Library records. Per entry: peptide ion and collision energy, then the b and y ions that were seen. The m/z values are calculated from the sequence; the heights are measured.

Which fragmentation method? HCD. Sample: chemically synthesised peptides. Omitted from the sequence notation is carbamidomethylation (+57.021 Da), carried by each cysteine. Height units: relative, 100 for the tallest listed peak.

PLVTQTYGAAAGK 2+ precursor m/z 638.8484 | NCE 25
147.113 5 y1
204.134 14 y2
211.144 100 b2
275.171 10 y3
310.213 52 b3
346.208 8 y4
411.260 13 b4
417.246 4 y5
433.722 2 y9 2+
474.267 14 y6
484.246 4 y10 2+
533.780 4 y11 2+
539.319 9 b5
590.322 3 y12 2+
637.330 20 y7
640.366 5 b6
738.378 28 y8
803.430 2 b7
860.451 1 b8
866.437 18 y9
931.488 2 b9
967.484 62 y10
1002.525 3 b10
1066.553 46 y11
1073.563 3 b11
1130.584 1 b12
1179.637 7 y12

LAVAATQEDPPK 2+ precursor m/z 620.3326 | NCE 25
147.113 17 y1
185.128 77 b2
284.197 56 b3
341.218 100 y3
355.234 25 b4
426.271 16 b5
443.219 11 y8 2+
456.245 11 y4
528.272 55 y10 2+
585.288 25 y5
713.346 26 y6
814.394 60 y7
885.431 69 y8
899.447 28 b9
956.468 88 y9
1055.537 43 y10
1126.574 13 y11

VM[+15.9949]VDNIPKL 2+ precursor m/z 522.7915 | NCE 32
132.102 5 y1
247.111 45 b2
260.197 17 y2
346.180 5 b3
357.250 100 y3
457.244 5 b8 2+
461.206 4 b4
470.334 4 y4
473.257 6 y8 2+
575.249 8 b5
584.377 8 y5
688.333 10 b6
699.404 16 y6
798.472 49 y7
913.481 1 b8
945.507 15 y8